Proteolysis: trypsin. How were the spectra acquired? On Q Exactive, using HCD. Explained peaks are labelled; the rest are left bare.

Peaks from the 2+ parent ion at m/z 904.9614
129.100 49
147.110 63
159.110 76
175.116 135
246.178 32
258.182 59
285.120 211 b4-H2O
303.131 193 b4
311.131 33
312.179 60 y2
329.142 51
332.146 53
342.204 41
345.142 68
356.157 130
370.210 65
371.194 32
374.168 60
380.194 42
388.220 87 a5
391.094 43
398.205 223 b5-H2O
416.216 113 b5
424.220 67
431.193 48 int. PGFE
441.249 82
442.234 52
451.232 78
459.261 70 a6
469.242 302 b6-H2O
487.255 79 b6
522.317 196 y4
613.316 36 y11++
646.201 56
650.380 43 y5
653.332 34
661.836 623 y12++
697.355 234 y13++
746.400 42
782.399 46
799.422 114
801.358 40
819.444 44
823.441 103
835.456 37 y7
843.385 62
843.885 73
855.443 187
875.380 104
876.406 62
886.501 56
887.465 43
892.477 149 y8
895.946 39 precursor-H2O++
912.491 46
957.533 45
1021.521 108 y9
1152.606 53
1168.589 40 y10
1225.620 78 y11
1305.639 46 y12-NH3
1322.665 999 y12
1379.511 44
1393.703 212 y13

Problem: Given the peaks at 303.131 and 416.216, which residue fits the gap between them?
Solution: A residue mass of 113.084, that of leucine or isoleucine (L/I), matches the observed gap of 113.085.

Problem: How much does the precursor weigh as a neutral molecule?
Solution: Result 1807.908 Da; calc: (m/z − 1.00728) × 2.

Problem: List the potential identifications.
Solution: SGGTIAPGFEGGQQPLHR
P(correct): 0.99